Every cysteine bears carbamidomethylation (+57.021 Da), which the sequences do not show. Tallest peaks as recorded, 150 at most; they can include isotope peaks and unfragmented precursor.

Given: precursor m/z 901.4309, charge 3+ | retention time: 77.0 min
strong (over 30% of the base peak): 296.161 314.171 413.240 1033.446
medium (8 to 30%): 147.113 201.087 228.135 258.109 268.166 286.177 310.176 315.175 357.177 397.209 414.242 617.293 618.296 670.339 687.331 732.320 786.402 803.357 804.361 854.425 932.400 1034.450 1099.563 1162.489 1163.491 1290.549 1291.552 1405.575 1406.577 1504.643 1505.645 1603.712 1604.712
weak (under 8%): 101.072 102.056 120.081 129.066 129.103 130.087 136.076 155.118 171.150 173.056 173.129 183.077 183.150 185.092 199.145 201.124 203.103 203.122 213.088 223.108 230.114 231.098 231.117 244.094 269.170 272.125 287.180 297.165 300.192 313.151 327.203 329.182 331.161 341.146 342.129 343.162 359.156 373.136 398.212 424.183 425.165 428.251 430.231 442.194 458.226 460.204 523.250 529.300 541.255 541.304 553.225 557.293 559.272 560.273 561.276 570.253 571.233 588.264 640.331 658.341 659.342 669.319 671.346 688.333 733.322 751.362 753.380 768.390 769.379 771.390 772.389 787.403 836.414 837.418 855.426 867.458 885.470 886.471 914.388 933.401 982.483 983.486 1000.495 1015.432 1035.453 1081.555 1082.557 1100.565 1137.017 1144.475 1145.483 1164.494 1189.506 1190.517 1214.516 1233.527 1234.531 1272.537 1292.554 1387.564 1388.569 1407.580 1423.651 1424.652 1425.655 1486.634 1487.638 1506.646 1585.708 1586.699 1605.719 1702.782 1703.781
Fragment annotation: 147.113 = y1; 310.176 = y2; 397.209 = y3; 560.273 = y4; 617.293 = y5; 732.320 = y6; 803.357 = y7; 932.400 = y8; 1033.446 = y9; 1162.489 = y10; 1233.527 = y11; 1290.549 = y12; 1405.575 = y13; 1504.643 = y14; 1603.712 = y15; 1702.782 = y16; 201.087 = b2; 314.171 = b3; 413.240 = b4; 670.339 = b6; 771.390 = b7; 1000.495 = b9; 1099.563 = b10; 129.103 = y1-H2O; 130.087 = y1-NH3; 272.125 = y4-NH3 2+; 914.388 = y8-H2O; 1015.432 = y9-H2O; 1144.475 = y10-H2O; 1272.537 = y12-H2O; 1387.564 = y13-H2O; 1486.634 = y14-H2O; 1585.708 = y15-H2O; 1137.017 = y21-NH3 2+; 183.077 = b2-H2O; 296.161 = b3-H2O; 753.380 = b7-H2O; 854.425 = b8-H2O; 982.483 = b9-H2O; 1081.555 = b10-H2O; 286.177 = a3; 129.066 = internal GA; 171.150 = internal VV-CO; 173.056 = internal DG; 173.129 = internal SI-CO; 185.092 = internal TT-H2O; 199.145 = internal VV; 201.124 = internal SI; 203.103 = internal TT; 213.088 = internal ET-H2O; 228.135 = internal VQ; 230.114 = internal TQ; 231.098 = internal ET; 244.094 = internal DGA; 258.109 = internal QE; 300.192 = internal SIV; 313.151 = internal TTQ-H2O; 327.203 = internal QVV; 329.182 = internal TQV; 331.161 = internal TTQ; 341.146 = internal QET-H2O; 343.162 = internal VDGA; 357.177 = internal VQE; 359.156 = internal QET; 373.136 = internal DGAE; 428.251 = internal SIVQ; 430.231 = internal TTQV; 458.226 = internal VQET; 460.204 = internal QETT; 101.072 = immonium Q; 102.056 = immonium E; 136.076 = immonium Y; 287.180 = a3 M+1; 297.165 = b3-H2O M+1; 315.175 = b3 M+1; 398.212 = y3 M+1; 414.242 = b4 M+1; 561.276 = y4 M+1; 618.296 = y5 M+1; 671.346 = b6 M+1; 733.322 = y6 M+1; 772.389 = b7 M+1; 804.361 = y7 M+1; 855.426 = b8-H2O M+1; 933.401 = y8 M+1; 983.486 = b9-H2O M+1; 1034.450 = y9 M+1; 1035.453 = y9 M+2; 1082.557 = b10-H2O M+1; 1100.565 = b10 M+1; 1145.483 = y10-H2O M+1; 1163.491 = y10 M+1; 1164.494 = y10 M+2; 1234.531 = y11 M+1; 1291.552 = y12 M+1; 1292.554 = y12 M+2; 1388.569 = y13-H2O M+1; 1406.577 = y13 M+1; 1407.580 = y13 M+2; 1487.638 = y14-H2O M+1; 1505.645 = y14 M+1; 1506.646 = y14 M+2; 1586.699 = y15-H2O M+1; 1604.712 = y15 M+1; 1605.719 = y15 M+2; 1703.781 = y16 M+1
Candidate peptides:
- (ac)-ASIVQETTQVVVDGAETEADGYSYK 99%
Mods: acetylation on the N-terminus
Elemental formula: C116H180N28O46
Mass error: +3.8 ppm
Protein: Uncharacterized protein LOC116306425 isoform X1 (LOC116306425, A0A6P8IYU9)
Location: 2-26
Measured neutral mass: 2701.271 Da

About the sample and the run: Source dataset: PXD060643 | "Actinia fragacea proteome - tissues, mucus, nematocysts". organism=Actinia fragacea. Digestion was done with trypsin. For these measurements the instrument was Q Exactive HF and fragmentation was done by HCD.